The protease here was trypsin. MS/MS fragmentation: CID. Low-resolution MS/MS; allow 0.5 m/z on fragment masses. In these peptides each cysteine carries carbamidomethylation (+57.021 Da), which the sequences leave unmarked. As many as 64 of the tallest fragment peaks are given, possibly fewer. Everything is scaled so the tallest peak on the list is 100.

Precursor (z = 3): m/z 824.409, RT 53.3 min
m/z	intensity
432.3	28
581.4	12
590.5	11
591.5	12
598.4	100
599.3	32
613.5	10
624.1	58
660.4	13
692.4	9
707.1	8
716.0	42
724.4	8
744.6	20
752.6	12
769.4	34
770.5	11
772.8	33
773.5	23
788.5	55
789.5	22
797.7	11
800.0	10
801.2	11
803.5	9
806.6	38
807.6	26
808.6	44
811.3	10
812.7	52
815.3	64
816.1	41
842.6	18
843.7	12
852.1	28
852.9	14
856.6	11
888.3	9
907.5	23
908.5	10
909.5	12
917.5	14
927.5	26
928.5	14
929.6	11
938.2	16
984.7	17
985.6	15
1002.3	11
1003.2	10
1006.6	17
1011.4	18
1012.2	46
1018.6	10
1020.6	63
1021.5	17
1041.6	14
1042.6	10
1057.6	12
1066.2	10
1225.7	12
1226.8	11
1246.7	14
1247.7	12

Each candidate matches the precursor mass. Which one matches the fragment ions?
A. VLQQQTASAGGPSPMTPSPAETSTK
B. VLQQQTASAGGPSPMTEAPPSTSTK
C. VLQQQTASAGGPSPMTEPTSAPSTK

Result: C, VLQQQTASAGGPSPMTEPTSAPSTK.

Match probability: 0.99
Peaks accounted for:
  1020.6 b21(2+)
  624.1 y12(2+)
  788.5 y8
  808.6 y17(2+)
  716.0 y14(2+)
  769.4 b7 or b16-H2O(2+)
  772.8 y16(2+)
  432.3 y4
  852.1 y18(2+)
  927.5 b9
  789.5 y8 13C
  744.6 y15(2+)
  842.6 b17(2+)
  984.7 b10
  938.2 y20(2+)
  1041.6 b11
  1246.7 y12
  928.5 b9 13C
  917.5 y9
  1247.7 y12 13C
  1225.7 b13
  909.5 b9-H2O
  856.6 b8
  590.5 y6
  1226.8 b13 13C
  1002.3 y21(2+)
  1066.2 y22(2+)
  1018.6 y10
  1042.6 b11 13C
  613.5 b13(2+)